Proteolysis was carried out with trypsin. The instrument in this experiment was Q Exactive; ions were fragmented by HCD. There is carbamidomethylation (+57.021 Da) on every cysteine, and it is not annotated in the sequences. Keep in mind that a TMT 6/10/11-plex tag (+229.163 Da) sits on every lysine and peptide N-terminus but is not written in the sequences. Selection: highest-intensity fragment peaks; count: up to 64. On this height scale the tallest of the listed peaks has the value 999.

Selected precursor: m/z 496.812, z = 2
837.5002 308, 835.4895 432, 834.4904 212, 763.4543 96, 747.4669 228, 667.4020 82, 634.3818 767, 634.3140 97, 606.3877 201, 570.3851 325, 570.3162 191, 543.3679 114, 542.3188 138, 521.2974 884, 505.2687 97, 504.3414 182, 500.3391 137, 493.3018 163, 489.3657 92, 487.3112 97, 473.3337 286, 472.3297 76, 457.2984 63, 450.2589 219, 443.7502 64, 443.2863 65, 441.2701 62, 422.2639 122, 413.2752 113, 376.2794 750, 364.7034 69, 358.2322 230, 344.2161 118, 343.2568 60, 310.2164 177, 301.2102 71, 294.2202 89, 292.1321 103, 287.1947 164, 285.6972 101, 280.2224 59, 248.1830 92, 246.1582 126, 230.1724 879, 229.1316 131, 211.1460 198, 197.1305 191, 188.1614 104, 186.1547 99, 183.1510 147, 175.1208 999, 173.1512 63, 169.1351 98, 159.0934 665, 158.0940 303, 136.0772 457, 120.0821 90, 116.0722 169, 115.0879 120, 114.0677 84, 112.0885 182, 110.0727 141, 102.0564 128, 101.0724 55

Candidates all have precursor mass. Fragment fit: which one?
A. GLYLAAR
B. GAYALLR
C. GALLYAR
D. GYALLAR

D fits best.

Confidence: secure, 99%
Assigned peaks: [(175.1208, "y1"), (246.1582, "y2"), (472.3297, "y4"), (543.3679, "y5"), (287.1947, "b1"), (450.2589, "b2"), (521.2974, "b3"), (634.3818, "b4"), (747.4669, "b5"), (158.0940, "y1-NH3"), (229.1316, "y2-NH3"), (422.2639, "a2"), (493.3018, "a3"), (606.3877, "a4"), (112.0885, "immonium R-NH3"), (136.0772, "immonium Y"), (230.1724, "tag ion")]